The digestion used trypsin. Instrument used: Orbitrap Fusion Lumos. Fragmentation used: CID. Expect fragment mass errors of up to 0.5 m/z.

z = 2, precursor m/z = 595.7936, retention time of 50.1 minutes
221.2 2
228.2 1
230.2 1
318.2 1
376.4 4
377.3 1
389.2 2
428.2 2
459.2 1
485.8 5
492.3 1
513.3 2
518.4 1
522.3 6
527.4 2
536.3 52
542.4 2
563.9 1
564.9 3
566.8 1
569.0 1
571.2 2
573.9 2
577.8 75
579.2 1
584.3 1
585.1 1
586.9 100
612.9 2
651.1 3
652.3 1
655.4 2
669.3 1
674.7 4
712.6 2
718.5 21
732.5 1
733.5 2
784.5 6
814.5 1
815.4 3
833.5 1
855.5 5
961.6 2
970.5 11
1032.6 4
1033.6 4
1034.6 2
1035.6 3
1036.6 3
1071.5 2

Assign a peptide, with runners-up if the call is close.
{"[+229.1629]-VYYEADTT": "very high, 99%"}

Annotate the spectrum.
221.2 y_2; 389.2 y_4-H2O; 536.3 y_5; 586.9 p-H2O(2+); 655.4 b_3; 784.5 b_4; 855.5 b_5; 970.5 b_6; 1071.5 b_7

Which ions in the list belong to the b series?
b3, b4, b5, b6 and b7.